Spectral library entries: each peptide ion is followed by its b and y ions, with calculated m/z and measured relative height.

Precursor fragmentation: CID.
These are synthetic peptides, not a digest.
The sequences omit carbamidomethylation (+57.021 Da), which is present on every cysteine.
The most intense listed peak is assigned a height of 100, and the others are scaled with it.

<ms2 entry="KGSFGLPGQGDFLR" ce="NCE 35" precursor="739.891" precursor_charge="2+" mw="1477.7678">
<mz>420.224 435.271 436.735 445.230 477.246 590.330 607.320 652.835 675.844 687.382 792.400 872.462 889.453 1002.537 1044.511 1059.558 1206.627 1293.659 1304.663 1350.680</mz>
<height>2.0 16.0 3.0 2.0 2.0 29.0 4.0 1.0 1.0 2.0 4.0 5.0 100.0 6.0 17.0 13.0 4.0 2.0 4.0 9.0</height>
<ion>"b4" "y3" "b9++" "y8++" "b5" "b6" "y5" "b13++" "y13++" "b7" "y7" "b9" "y8" "y9" "b11" "y10" "y11" "y12" "b13" "y13"</ion>
</ms2>

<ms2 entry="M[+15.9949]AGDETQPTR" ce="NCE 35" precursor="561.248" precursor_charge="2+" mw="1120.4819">
<mz>175.119 219.080 276.101 373.219 391.128 501.278 520.171 602.326 621.218 731.368 749.277 846.330 903.417 947.378 974.454</mz>
<height>4.0 11.0 4.0 100.0 10.0 16.0 15.0 25.0 6.0 33.0 34.0 11.0 37.0 4.0 4.0</height>
<ion>"y1" "b2" "b3" "y3" "b4" "y4" "b5" "y5" "b6" "y6" "b7" "b8" "y8" "b9" "y9"</ion>
</ms2>

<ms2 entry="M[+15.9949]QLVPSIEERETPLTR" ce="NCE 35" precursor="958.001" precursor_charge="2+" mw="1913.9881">
<mz>276.101 389.185 486.303 488.254 501.272 565.794 585.307 587.351 600.308 622.336 672.339 714.378 715.353 716.394 763.880 785.423 820.422 872.495 884.484 914.465 1001.537 1043.508 1130.580 1199.609 1243.664 1328.651 1330.696 1427.749 1429.699 1639.901 1740.884</mz>
<height>3.2 38.7 33.9 24.2 16.1 6.5 3.2 95.2 4.8 8.1 9.7 100.0 6.5 22.6 27.4 6.5 12.9 75.8 25.8 53.2 66.1 11.3 3.2 6.5 1.6 46.8 6.5 35.5 22.6 4.8 17.7</height>
<ion>"b2" "b3" "y4" "b4" "y8++" "y9++" "b5" "y5" "b10++" "y10++" "b6" "y12++" "b12++" "y6" "b13++" "b7" "b14++" "y7" "y15++" "b8" "y8" "b9" "y9" "b10" "y10" "b11" "y11" "y12" "b12" "y14" "b15"</ion>
</ms2>

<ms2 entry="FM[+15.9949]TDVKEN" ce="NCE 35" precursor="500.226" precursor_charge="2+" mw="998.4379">
<mz>245.137 262.103 295.111 353.174 369.678 390.198 396.159 426.692 434.199 489.267 511.186 604.294 610.254 705.341 738.349 852.377 867.392</mz>
<height>1.9 5.7 43.4 1.9 1.9 15.1 13.2 11.3 9.4 17.0 11.3 18.9 17.0 100.0 7.6 5.7 11.3</height>
<ion>"y4++" "y2" "b2" "y6++" "b6++" "y3" "b3" "y7++" "b7++" "y4" "b4" "y5" "b5" "y6" "b6" "y7" "b7"</ion>
</ms2>

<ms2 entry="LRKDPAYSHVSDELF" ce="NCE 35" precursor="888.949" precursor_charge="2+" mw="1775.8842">
<mz>270.192 398.287 513.314 534.783 584.269 610.367 627.833 681.404 685.347 709.340 749.868 754.357 806.410 832.407 844.468 846.399 931.500 933.431 1068.558 1096.495 1167.532 1264.584 1369.686 1379.611 1507.706</mz>
<height>1.0 4.0 47.0 1.0 12.0 5.0 7.0 8.0 32.0 2.0 20.0 2.0 100.0 2.0 25.0 7.0 6.0 10.0 10.0 3.0 18.0 50.0 4.0 3.0 1.0</height>
<ion>"b2" "b3" "b4" "b9++" "y10++" "b5" "b11++" "b6" "b12++" "y6" "b13++" "y13++" "b14++" "y14++" "b7" "y7" "b8" "y8" "b9" "y9" "y10" "y11" "b12" "y12" "y13"</ion>
</ms2>

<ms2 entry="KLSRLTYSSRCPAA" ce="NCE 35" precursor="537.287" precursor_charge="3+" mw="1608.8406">
<mz>258.145 350.229 374.674 418.175 431.761 456.206 475.277 506.729 518.793 574.277 596.844 641.322 661.309 676.859 684.838 699.451 741.380 748.341 760.904 911.404</mz>
<height>2.0 2.0 2.0 5.0 3.0 2.0 3.0 3.0 4.0 2.0 4.0 3.0 8.0 5.0 46.0 2.0 100.0 12.0 16.0 3.0</height>
<ion>"y3" "b6++" "y7++" "y4" "b7++" "y8++" "b8++" "y9++" "b9++" "y5" "b10++" "y11++" "y6" "b11++" "y12++" "b6" "y13++" "y7" "b13++" "y8"</ion>
</ms2>

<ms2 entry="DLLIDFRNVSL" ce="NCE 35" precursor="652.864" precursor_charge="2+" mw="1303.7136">
<mz>219.134 229.118 342.202 455.286 482.267 494.267 538.809 543.801 570.313 587.317 588.346 717.382 735.415 850.442 873.483 963.526 987.526 1076.610 1086.594 1173.626</mz>
<height>7.0 4.0 11.0 6.0 1.0 2.0 12.0 12.0 3.0 100.0 32.0 2.0 6.0 18.0 3.0 12.0 4.0 2.0 28.0 4.0</height>
<ion>"y2" "b2" "b3" "b4" "y8++" "b8++" "y9++" "b9++" "b5" "b10++" "y5" "b6" "y6" "y7" "b7" "y8" "b8" "y9" "b9" "b10"</ion>
</ms2>

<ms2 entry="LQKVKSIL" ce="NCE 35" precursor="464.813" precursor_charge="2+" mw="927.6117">
<mz>242.150 245.186 299.208 332.218 342.724 344.242 370.245 399.266 408.271 469.313 559.381 597.408 684.440 687.476 797.524 815.535</mz>
<height>47.0 4.0 2.0 2.0 3.0 5.0 7.0 100.0 18.0 10.0 35.0 9.0 9.0 100.0 13.0 4.0</height>
<ion>"b2" "y2" "b5++" "y3" "b6++" "y6++" "b3" "b7++" "y7++" "b4" "y5" "b5" "b6" "y6" "b7" "y7"</ion>
</ms2>